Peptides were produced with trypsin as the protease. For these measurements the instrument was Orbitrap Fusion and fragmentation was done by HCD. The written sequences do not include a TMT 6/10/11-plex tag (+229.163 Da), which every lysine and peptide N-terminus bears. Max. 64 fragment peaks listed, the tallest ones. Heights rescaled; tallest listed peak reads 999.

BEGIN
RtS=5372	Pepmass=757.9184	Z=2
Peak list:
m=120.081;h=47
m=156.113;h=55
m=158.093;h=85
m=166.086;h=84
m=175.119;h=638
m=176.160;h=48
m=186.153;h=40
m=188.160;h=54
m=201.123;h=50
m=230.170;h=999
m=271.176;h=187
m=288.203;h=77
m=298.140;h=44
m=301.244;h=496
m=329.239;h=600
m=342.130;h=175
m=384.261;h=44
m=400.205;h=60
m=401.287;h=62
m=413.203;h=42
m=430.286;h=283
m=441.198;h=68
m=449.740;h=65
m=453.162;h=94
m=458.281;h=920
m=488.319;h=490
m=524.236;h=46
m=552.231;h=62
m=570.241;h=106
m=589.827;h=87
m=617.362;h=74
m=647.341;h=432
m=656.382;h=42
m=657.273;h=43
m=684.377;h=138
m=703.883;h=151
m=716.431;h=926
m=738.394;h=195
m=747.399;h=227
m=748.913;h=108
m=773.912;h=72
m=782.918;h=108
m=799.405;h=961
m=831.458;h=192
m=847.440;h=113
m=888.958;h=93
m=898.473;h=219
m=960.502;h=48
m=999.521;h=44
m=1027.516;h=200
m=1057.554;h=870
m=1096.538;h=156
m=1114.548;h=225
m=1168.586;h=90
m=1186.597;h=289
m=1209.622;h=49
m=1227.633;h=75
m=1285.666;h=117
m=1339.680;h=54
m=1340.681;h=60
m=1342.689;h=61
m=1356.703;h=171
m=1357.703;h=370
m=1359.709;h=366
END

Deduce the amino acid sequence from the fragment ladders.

The precursor, m/z 757.9184 with charge state 2+, has neutral mass 1513.822 Da.

y series read C-terminus first; origin at water plus a proton (19.018):
y1 175.119: +156.101 = R
y2 288.203: +113.084 = L/I
y3 401.287: +113.084 = L/I
y4 488.319: +87.032 = S
y5 617.362: +129.043 = E
y6 716.431: +99.069 = V
y7 831.458: +115.027 = D
y8 960.502: +129.044 = E
y9 1057.554: +97.052 = P
y10 1186.597: +129.043 = E
End of the y ladder to MH+: 328.23 = V with the terminal +229.16

b ions: N-terminus first, starting mass one proton (1.007):
b1 329.239: +328.232 = V with the terminal +229.16
b2 458.281: +129.042 = E
b4 684.377: +226.096 = maybe E + P; order not shown
b5 799.405: +115.028 = D
b6 898.473: +99.068 = V
b7 1027.516: +129.043 = E
b8 1114.548: +87.032 = S
b9 1227.633: +113.085 = L/I
From the final b ion to the whole peptide (MH+ minus water): 269.19 = maybe L/I + R; order not shown

The match is the peptide VEPEDVESLLR. Its calculated mass is 1513.819 Da. Telling L from I takes more than these masses.

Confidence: almost certain
Explained peaks: 158.093 = y_1-NH3, 175.119 = y_1, 201.123 = int. SL, 230.170 = whole tag, 271.176 = y_2-NH3, 288.203 = y_2, 301.244 = a_1, 329.239 = b_1, 342.130 = int. PED, 384.261 = y_3-NH3, 401.287 = y_3, 430.286 = a_2, 441.198 = int. PEDV, 458.281 = b_2, 488.319 = y_4, 570.241 = int. PEDVE, 617.362 = y_5, 656.382 = a_4, 657.273 = int. PEDVES, 684.377 = b_4, 716.431 = y_6, 748.913 = precursor-H2O++, 799.405 = b_5, 831.458 = y_7, 898.473 = b_6, 960.502 = y_8, 999.521 = a_7, 1027.516 = b_7, 1057.554 = y_9, 1096.538 = b_8-H2O, 1114.548 = b_8, 1168.586 = y_10-H2O, 1186.597 = y_10, 1209.622 = b_9-H2O, 1227.633 = b_9